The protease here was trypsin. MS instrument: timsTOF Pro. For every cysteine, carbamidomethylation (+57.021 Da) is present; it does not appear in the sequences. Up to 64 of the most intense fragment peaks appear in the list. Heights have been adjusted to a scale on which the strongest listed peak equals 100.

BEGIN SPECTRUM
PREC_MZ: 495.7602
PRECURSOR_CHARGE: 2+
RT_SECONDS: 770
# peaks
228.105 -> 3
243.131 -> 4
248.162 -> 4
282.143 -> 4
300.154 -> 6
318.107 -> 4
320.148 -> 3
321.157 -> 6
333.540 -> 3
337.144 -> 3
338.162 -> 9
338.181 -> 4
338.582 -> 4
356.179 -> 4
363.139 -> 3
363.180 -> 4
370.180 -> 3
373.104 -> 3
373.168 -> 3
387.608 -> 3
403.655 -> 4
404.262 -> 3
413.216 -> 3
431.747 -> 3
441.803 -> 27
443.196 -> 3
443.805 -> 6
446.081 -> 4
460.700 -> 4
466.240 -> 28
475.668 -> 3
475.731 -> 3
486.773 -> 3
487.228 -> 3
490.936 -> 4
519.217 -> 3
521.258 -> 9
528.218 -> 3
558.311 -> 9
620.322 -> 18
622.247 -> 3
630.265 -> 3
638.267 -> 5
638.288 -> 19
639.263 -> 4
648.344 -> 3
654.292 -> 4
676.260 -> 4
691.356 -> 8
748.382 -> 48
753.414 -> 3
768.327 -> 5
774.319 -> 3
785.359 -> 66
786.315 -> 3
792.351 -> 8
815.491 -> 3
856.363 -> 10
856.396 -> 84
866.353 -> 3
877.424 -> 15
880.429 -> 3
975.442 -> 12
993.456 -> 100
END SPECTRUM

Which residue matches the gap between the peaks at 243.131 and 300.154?
That is a gap of 57.023, so it matches glycine (G) (residue mass 57.021).

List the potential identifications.
IEGAVSADTK - very high

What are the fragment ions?
748.382 → y(8)
620.322 → y(6)
877.424 → y(9)
521.258 → y(5)
691.356 → y(7)
300.154 → b(3)
243.131 → b(2)
282.143 → b(3)-H2O
248.162 → y(2)

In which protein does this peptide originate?
M28 Zn-Peptidase (CCNA_00933, A0A0H3C4Z2), residues 375 to 384.